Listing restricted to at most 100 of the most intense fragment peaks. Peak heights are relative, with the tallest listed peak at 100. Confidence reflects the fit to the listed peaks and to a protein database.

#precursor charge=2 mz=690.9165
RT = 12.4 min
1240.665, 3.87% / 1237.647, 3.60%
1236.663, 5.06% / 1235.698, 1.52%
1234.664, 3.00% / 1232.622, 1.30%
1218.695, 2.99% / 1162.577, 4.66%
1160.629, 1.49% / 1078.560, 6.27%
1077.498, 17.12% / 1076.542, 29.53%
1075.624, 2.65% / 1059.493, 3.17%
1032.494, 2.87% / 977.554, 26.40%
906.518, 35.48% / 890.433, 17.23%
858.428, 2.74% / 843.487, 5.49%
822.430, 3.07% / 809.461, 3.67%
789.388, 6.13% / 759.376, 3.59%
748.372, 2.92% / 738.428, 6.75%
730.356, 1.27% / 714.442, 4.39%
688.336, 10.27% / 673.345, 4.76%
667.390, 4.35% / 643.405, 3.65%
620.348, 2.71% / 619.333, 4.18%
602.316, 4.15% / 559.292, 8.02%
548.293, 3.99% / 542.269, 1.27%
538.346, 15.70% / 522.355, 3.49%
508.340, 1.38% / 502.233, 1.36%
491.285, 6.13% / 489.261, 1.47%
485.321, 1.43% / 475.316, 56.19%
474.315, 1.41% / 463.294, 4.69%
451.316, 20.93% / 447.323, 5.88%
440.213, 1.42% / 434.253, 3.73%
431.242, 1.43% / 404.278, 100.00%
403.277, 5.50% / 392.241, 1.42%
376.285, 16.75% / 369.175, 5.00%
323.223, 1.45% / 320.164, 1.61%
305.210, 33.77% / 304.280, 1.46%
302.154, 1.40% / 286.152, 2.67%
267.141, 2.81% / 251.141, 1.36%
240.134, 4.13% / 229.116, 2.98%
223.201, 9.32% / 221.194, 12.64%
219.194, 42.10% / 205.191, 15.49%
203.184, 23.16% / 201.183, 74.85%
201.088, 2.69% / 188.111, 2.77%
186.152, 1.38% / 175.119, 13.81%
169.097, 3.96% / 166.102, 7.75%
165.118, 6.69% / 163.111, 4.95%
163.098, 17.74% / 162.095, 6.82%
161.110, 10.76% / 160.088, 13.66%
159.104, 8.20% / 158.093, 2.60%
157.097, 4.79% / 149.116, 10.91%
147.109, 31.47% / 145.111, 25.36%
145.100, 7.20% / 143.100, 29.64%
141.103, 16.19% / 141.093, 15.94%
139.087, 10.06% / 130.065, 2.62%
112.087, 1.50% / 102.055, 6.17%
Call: [+304.2054]-VAPAAESK[+304.2054]
Match confidence: 99%
Not ruled out: none
Matched intensity: 35%
Bonds covered: 7 of 7
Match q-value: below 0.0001
Residues whose order the peaks leave open: none
Fragment annotation: 404.278 b1, 475.316 b2, 906.518 y6, 305.210 intact tag, 977.554 y7, 451.316 y1, 376.285 a1, 538.346 y2, 738.428 y4, 102.055 immonium E, 447.323 a2, 843.487 b6, 369.175 int. PAAE, 714.442 b5, 667.390 y3, 240.134 int. APA, 809.461 y5, 643.405 b4

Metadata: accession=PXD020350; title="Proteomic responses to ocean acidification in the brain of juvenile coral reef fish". Source species: Acanthochromis polyacanthus. Experimental condition: material: whole brain; time: juvenile, 5 weeks old; extract: protein, tryptic peptides, SCX fractionated; mixed channels: control and elevated CO2 (short-term, long-term, inter-generational) for sensitive and tolerant parental phenotypes. The enzyme used for digestion was trypsin. The data come from Q Exactive HF.